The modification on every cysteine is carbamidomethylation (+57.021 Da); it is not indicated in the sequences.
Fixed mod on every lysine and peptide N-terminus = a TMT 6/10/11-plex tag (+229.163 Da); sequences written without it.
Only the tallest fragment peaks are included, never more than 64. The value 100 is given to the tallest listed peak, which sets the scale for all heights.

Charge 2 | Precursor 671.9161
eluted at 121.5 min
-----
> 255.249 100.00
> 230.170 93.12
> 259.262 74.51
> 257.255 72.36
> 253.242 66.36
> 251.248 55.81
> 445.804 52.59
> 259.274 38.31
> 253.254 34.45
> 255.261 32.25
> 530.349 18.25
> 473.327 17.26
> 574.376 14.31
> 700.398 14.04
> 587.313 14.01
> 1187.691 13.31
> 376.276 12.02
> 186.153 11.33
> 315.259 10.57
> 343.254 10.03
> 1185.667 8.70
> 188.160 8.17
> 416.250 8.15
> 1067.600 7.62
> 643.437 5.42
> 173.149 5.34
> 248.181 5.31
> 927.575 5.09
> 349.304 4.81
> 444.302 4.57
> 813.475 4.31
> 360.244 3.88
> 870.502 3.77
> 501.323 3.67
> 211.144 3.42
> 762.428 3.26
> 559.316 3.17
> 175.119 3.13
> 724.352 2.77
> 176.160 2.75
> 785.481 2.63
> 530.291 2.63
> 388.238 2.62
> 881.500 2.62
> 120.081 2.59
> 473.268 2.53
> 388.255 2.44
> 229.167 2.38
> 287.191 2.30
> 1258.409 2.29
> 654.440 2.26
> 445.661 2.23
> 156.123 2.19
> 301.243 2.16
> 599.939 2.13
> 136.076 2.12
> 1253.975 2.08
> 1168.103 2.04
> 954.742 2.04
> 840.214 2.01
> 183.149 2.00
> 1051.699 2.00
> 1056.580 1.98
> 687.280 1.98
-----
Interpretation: WGGGILGPK
Estimated confidence: 90%
Mods: only the fixed ones; Calculated monoisotopic mass: 1341.8175 Da; Precursor mass error: +0.1 ppm; Bonds covered: 8 of 8; Protein's organism: Cyprinodon variegatus; Measured neutral mass: 1341.818 Da; Residues the ladder does not order: none
Fragment assignments: whole tag (230.17); y1 (376.28); a1 (388.26); b1 (416.25); b2 (473.27); y2 (473.33); b3 (530.29); y3 (530.35); a4 (559.32); b4 (587.31); y4 (643.44); b5 (700.40); a6 (785.48); b6 (813.48); b7 (870.50); y8 (927.58)

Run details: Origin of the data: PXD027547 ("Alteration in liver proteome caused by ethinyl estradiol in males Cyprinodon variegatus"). The sample comes from Cyprinodon variegatus. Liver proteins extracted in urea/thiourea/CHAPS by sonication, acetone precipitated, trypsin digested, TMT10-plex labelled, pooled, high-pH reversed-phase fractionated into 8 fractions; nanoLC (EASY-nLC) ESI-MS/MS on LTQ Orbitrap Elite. Proteins were digested with trypsin. Run on LTQ Orbitrap Elite.